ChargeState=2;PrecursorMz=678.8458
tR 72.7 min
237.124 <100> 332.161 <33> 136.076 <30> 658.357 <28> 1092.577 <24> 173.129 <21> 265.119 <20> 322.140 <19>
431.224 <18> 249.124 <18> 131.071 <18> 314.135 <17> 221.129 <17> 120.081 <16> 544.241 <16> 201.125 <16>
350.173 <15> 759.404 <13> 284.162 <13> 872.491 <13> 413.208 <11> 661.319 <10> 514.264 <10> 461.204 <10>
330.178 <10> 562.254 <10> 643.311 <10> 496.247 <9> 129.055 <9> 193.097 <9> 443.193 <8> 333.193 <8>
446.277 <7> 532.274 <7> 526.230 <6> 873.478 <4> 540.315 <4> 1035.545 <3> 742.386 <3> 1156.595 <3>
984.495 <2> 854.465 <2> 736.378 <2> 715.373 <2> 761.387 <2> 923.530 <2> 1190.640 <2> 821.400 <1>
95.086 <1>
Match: TYGYLTPDLWK
Confidence in the match: 0.99
Mods: none | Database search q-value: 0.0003 | Protein: Small ribosomal subunit protein uS5 (PF3D7_1447000, Q8IL02) | Location: 233-243 | Measured neutral mass: 1355.677 Da
Annotation:
mz,ion
333.193,y(2)
446.277,y(3)
658.357,y(5)
759.404,y(6)
872.491,y(7)
1035.545,y(8)
1092.577,y(9)
265.119,b(2)
322.140,b(3)
742.386,y(6)-NH3
237.124,a(2)
314.135,internal-TPD
136.076,immonium Y

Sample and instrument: Organism of origin: Plasmodium falciparum 3D7. Formaldehyde cross-linked ring-stage parasites, nuclear chromatin sonicated, anti-HA immunoprecipitation of dCas9-3HA, on-bead trypsin/LysC digestion, C18 StageTip desalting; nanoLC-MS/MS data-dependent label-free on Q Exactive HF-X. Recorded for this sample: strain: 3D7. Cleaved with trypsin. The spectra come from Q Exactive HF-X, and fragmentation was by HCD.